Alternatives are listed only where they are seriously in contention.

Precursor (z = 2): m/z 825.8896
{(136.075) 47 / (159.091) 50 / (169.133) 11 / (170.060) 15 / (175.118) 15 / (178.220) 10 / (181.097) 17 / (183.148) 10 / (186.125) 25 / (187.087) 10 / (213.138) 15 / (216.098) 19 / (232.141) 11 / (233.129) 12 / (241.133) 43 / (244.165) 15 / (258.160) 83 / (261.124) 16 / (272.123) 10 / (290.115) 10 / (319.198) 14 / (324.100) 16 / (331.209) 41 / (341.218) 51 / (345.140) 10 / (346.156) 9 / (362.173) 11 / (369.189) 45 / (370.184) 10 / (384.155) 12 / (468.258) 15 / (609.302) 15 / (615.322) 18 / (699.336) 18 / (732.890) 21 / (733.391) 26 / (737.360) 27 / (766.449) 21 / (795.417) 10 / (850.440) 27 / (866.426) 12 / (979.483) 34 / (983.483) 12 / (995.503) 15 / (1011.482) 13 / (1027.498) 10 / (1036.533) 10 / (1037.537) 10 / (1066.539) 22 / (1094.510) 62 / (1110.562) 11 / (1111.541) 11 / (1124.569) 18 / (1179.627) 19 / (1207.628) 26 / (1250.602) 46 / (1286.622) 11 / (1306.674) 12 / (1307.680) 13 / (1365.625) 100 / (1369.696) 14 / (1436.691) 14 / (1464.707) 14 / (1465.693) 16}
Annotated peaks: 175.118 y1; 232.141 y2; 331.209 y3; 609.302 y5; 737.360 y6; 850.440 y7; 979.483 y8; 1094.510 y9; 1250.602 y11; 1365.625 y12; 1464.707 y13; 258.160 a2; 272.123 internal VDG; 136.075 Imm-Y; 159.091 Imm-W
Top candidate: WVDGVDEIQYDVGR
Match confidence: firm, 99%
Competing matches: n/a
Modifications: none
Chemical formula: C73H107N19O25
Calculated monoisotopic mass: 1649.7686 Da
Share of listed intensity explained: 42%
Bonds covered: 11 of 13
Protein match: Syntaxin-16 (STX16, O14662)
Residues: 78-91
Species: Homo sapiens
Observed mass: 1649.765 Da
Residues the ladder does not order: G4-V5, Y10-D11

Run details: Taxon: Homo sapiens. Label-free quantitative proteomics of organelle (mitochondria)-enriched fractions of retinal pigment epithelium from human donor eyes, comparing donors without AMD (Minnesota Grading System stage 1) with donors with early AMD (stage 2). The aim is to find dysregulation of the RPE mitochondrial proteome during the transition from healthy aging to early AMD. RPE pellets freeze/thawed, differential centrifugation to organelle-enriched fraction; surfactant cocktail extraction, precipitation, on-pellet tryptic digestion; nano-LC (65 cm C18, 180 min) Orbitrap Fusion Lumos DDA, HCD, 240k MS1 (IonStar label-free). Conditions of this sample: material: retinal pigment epithelium, organelle-enriched fraction; clinical group: no AMD (Minnesota Grading System stage 1). Digestion protease: trypsin. Spectrometer: Orbitrap Fusion Lumos.